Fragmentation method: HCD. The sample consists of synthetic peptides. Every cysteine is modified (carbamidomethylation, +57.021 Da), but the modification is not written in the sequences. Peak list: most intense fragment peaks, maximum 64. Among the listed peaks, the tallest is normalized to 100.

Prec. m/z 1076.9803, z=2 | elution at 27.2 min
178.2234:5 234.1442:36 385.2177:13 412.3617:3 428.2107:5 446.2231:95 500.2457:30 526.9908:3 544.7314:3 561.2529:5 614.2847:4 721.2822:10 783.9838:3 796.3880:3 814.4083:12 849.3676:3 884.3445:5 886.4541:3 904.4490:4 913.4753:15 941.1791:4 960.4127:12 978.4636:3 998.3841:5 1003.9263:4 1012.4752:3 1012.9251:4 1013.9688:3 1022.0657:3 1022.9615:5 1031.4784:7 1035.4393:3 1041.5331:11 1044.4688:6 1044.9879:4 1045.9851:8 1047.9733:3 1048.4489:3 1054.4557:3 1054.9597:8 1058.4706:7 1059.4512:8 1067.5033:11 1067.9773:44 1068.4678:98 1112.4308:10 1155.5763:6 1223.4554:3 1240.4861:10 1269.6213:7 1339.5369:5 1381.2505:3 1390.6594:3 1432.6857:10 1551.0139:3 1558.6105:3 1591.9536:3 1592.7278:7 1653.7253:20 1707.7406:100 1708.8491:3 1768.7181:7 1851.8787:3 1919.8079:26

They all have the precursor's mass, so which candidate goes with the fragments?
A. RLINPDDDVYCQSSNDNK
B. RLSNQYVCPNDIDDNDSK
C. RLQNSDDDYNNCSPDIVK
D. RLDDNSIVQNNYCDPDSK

D, RLDDNSIVQNNYCDPDSK.

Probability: 0.99
Peak assignments: y2 = 234.14 | b3 = 385.22 | y4-H2O = 428.21 | y4 = 446.22 | b4 = 500.25 | y5 = 561.25 | b5 = 614.28 | y6 = 721.28 | b7-H2O = 796.39 | b7 = 814.41 | y7 = 884.34 | b8 = 913.48 | b16²⁺ = 960.41 | y8 = 998.38 | b17²⁺ = 1003.93 | b9 = 1041.53 | parent-H2O²⁺ = 1067.98 | parent-NH3²⁺ = 1068.47 | y9 = 1112.43 | b10 = 1155.58 | y10-NH3 = 1223.46 | y10 = 1240.49 | b11 = 1269.62 | y11 = 1339.54 | b12 = 1432.69 | b13 = 1592.73 | y14 = 1653.73 | b14 = 1707.74 | y15 = 1768.72 | b16 = 1919.81